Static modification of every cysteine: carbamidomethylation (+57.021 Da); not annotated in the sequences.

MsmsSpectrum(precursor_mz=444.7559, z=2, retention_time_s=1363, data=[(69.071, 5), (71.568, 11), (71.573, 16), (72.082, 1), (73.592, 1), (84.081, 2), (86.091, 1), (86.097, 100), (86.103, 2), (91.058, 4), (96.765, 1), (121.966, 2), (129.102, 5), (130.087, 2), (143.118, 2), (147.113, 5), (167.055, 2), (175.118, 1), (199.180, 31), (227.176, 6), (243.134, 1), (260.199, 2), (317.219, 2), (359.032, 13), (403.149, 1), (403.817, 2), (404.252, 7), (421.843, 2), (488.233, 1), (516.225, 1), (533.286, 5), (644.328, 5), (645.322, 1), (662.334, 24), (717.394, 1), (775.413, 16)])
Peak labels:
m/z 84.081: imm K-NH3
m/z 86.097: imm L/I
m/z 129.102: y1-H2O
m/z 130.087: y1-NH3
m/z 147.113: y1
m/z 199.180: a2
m/z 227.176: b2
m/z 243.134: int. LE
m/z 260.199: y2
m/z 317.219: y3
m/z 403.149: int. EESG
m/z 404.252: y4
m/z 533.286: y5
m/z 644.328: y6-H2O
m/z 662.334: y6
m/z 775.413: y7
Putative IDs:
#1 ILEESGLK (0.99)
Mods: none
Monoisotopic mass: 887.4964 Da
Mass error: +1.0 ppm
Intensity explained: 75%
Backbone bonds with an ion: 7 of 7
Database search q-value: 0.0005

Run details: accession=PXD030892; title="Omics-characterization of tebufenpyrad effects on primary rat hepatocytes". Biological source: Rattus norvegicus. Cells lysed in IP lysis buffer; media proteins acetone-precipitated; urea denaturation, TCEP reduction, iodoacetamide alkylation, trypsin digestion, C18 tip desalting; LC-MS/MS on Q Exactive. The sample: treatment: vehicle (DMSO); dose: 0 µM (1% DMSO); time: 24 h. Proteins were proteolysed with trypsin. The mass spectrometer used for acquisition was Q Exactive.